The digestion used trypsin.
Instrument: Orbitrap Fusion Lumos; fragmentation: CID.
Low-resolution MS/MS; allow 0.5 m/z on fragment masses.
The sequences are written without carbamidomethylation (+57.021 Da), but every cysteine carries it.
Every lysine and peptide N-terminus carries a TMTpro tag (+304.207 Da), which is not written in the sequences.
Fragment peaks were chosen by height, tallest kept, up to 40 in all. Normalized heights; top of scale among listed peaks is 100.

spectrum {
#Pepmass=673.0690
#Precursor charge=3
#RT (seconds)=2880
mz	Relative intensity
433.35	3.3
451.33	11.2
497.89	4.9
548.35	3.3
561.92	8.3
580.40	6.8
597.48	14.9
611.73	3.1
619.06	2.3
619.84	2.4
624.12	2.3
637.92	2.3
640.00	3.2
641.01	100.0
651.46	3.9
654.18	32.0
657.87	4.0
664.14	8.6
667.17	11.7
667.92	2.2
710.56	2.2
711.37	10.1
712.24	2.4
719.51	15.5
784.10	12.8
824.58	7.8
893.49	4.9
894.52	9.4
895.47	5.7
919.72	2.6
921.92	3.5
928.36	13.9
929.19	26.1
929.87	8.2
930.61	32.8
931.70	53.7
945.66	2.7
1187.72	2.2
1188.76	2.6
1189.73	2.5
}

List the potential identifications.
KQEQALMEK
Confidence: 99%

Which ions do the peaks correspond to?
y1 451.33
b3(2+) 497.89
b4(2+) 561.92
y2 580.40
b5(2+) 597.48
y8(2+) 641.01
b6(2+) 654.18
parent-H2O(3+) 667.17
b7-H2O(2+) 710.56
y3 711.37
y3 13C 712.24
b7(2+) 719.51
b8(2+) 784.10
y4 824.58